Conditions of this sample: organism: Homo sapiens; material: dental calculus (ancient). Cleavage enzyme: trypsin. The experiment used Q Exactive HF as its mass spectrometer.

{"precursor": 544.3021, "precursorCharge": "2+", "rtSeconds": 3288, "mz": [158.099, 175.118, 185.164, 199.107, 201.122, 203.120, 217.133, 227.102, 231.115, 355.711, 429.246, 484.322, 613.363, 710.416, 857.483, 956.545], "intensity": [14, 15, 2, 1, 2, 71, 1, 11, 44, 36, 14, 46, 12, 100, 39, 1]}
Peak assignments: 175.12: y1; 484.32: y4; 613.36: y5; 710.42: y6; 355.71: y6++; 857.48: y7; 429.25: y7++; 956.55: y8; 231.12: b2; 203.12: a2; 199.11: internal PE-CO; 227.10: internal PE
Ranking:
#1 MVFPEPVIR (99%)
PTMs: none; Molecular formula: C51H82N12O12S; Share of listed intensity explained: 96%; Neutral mass: 1086.590 Da; Order not shown by the fragments: P6-I8